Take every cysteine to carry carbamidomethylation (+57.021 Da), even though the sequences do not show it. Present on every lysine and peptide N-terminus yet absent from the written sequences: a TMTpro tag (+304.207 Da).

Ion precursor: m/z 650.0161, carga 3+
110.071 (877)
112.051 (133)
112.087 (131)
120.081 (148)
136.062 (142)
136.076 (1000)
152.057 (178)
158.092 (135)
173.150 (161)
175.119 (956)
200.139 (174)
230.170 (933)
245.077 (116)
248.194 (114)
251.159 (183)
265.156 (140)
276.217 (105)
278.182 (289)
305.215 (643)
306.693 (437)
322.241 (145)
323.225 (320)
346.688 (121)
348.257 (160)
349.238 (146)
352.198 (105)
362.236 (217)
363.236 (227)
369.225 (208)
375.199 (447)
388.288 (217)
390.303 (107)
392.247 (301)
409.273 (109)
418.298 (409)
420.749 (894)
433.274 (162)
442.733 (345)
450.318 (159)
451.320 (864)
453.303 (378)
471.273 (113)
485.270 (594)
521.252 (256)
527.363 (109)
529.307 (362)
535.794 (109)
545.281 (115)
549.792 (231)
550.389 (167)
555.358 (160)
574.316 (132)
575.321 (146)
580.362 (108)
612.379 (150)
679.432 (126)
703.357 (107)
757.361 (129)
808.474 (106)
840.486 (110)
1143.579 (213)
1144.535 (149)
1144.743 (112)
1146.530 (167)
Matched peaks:
451.32,y1 +K
550.39,y2 +V
679.43,y3 +E
808.47,y4 +E
392.25,b1 +S
529.31,b2 +H
265.16,b2(2+)
346.69,b3(2+) +Y
375.20,b4(2+) +G
521.25,b6(2+) +YE
110.07,immonium H
136.08,immonium Y
305.22,tag ion
Potential peptides:
* SHYGYEVEEVK | almost certain
Modified residues: only the fixed ones
Chemical formula: C76[13C]14H136N16[15N]4O27
Calculated monoisotopic mass: 1947.0235 Da
Cleavages seen: 9 of 10
Protein: Intraflagellar transport protein 172 homolog (IFT172, Q9UG01)
Protein positions: 351-361
Stretches of unproven order: Y5-E6

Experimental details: Organism(s): Homo sapiens. Proteins were proteolysed with trypsin. MS instrument: Orbitrap Exploris 480 | fragmentation: HCD.